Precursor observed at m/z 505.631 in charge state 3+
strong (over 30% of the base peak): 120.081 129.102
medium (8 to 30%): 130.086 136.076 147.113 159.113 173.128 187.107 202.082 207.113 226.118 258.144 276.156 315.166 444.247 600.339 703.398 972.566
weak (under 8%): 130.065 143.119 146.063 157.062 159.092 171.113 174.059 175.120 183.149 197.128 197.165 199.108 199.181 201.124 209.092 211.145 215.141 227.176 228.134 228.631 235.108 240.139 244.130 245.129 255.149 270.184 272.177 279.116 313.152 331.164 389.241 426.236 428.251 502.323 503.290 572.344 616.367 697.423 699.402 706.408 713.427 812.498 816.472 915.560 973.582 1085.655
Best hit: VSDKIGVISNLLEK
Probability: 0.99
Alternatives: nothing close
Modifications: none | Chemical formula: C67H119N17O22 | Measured neutral mass: 1513.871 Da | Order not shown by the fragments: V1-S2, D3-K4
Assignments:
mz,ion
129.10,y1-H2O
147.11,y1
703.40,y6
159.11,a2
600.34,b6
972.57,y9
276.16,y2
315.17,ISN internal
130.09,y1-NH3
258.14,y2-H2O
187.11,b2
444.25,SDKI internal
331.16,SDK internal
389.24,y3
699.40,b7
816.47,y7
502.32,y4
616.37,y5
1085.66,y10
313.15,SDK-H2O internal
572.34,a6
812.50,b8
428.25,ISNL internal
915.56,y8

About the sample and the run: The protease here was trypsin. MS2 spectra: HCD, acquired on Q Exactive HF.